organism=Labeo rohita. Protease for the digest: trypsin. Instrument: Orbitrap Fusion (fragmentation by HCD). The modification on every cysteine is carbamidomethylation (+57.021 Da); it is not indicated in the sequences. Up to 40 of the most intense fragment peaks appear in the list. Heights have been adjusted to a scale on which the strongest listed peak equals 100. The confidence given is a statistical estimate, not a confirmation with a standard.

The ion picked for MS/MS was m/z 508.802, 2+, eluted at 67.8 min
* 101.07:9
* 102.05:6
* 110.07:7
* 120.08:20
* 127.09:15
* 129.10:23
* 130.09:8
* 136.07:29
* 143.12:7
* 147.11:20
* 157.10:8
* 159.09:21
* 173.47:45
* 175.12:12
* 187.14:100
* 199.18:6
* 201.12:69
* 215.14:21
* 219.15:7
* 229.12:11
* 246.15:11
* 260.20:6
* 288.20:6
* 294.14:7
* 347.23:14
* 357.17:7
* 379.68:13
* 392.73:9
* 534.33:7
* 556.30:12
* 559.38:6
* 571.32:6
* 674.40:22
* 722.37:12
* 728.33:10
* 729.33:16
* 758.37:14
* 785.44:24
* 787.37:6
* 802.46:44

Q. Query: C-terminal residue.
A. Lysine, written K.

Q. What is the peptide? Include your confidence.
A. {"TLQDLVSLK": 0.99}

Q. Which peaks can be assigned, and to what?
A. Imm-Q (101.07), y1-H2O (129.10), y1-NH3 (130.09), y1 (147.11), a2 (187.14), int(SL) (201.12), b2 (215.14), int(DL) (229.12), y2 (260.20), y3 (347.23), int(LQD) (357.17), y7-H2O(2+) (392.73), y5 (559.38), y6 (674.40), y7-NH3 (785.44), y7 (802.46)

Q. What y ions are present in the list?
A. y1, y2, y3, y5, y6 and y7.

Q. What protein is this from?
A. Translocation protein SEC63 homolog (ROHU_027265, A0A498M794), residues 405 to 413.